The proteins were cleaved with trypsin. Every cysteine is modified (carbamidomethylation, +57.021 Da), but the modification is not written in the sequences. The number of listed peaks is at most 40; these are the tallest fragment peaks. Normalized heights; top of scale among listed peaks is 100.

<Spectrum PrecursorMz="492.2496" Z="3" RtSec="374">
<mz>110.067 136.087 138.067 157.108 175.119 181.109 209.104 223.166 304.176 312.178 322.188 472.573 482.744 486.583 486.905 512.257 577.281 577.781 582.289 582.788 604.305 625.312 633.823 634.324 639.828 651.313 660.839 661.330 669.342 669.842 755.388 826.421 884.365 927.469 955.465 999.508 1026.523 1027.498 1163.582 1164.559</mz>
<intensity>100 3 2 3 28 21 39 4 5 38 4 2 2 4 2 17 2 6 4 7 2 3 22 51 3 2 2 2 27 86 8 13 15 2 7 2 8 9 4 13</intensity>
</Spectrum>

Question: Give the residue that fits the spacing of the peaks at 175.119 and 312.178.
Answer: The difference is 137.059, which corresponds to histidine (H), residue mass 137.059.

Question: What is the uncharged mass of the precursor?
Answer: M = (m/z − 1.00728) × 3 = 1473.727 Da.

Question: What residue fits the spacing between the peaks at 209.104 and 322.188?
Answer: A gap of 113.084 fits leucine or isoleucine (L/I), residue mass 113.084.

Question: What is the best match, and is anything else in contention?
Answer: HALLRPCDAEHR (confidence 99%)

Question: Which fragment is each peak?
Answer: b(2) = 209.104 | y(2) = 312.178 | y(1) = 175.119 | y(11) 2+ = 669.342 | y(10) 2+ = 633.823 | a(2) = 181.109 | y(4) = 512.257 | y(7) = 884.365 | b(3)-H2O = 304.176 | b(10) 2+ = 582.289 | b(3) = 322.188 | y(1)-H2O = 157.108 | y(10)-NH3 2+ = 625.312 | y(9) 2+ = 577.281

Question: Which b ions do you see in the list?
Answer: b2, b3 and b10.

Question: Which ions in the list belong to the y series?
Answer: y1, y2, y4, y7, y9, y10 and y11.

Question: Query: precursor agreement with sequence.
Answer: The theoretical value, m/z 492.2492, yields a relative error of +0.7 ppm.